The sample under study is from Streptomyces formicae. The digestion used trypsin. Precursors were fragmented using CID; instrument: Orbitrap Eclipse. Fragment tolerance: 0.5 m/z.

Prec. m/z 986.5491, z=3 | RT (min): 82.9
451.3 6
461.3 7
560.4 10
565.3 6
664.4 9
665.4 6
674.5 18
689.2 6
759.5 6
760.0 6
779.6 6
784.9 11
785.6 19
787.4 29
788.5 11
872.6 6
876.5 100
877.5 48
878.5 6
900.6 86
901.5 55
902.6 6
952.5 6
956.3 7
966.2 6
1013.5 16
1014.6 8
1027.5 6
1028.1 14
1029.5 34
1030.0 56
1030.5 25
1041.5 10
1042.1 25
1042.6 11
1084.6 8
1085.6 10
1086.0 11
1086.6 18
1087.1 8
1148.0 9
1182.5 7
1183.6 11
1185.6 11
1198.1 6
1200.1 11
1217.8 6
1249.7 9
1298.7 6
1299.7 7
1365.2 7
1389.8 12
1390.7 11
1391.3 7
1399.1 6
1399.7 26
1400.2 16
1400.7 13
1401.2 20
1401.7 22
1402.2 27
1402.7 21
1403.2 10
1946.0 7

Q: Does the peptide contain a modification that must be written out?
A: Yes. The peptide carries the following: a TMTpro tag on the N-terminus and a TMTpro tag on K24.

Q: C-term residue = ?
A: Residue: lysine (K).

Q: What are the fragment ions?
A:
y1: 451.3
y2: 565.3
y3: 664.4
y4: 779.6
y5: 876.5
y6: 1013.5
y7: 1084.6
y8: 1185.6
y13++: 784.9
y16++: 952.5
y18++: 1030.0
y19++: 1086.6
y21++: 1200.1
y22++: 1249.7
b2: 461.3
b3: 560.4
b4: 674.5
b5: 787.4
b6: 900.6
b9: 1217.8
b11: 1389.8
b19++: 1042.1
b21++: 1148.0
a6: 872.6
b5 M+1: 788.5
y5 M+1: 877.5
b6 M+1: 901.5
y6 M+1: 1014.6
b11 M+1: 1390.7

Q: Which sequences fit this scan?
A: (tmtpro)-GVVNILPGYGDAGAALTAHPDVNK(tmtpro)
How sure: 99%

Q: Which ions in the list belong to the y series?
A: y1, y2, y3, y4, y5, y6, y7, y8, y13, y16, y18, y19, y21 and y22.

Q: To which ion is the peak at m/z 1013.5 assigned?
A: m/z 1013.5 is due to y6, that is, the last 6 residues (HPDVNK), charge 1+.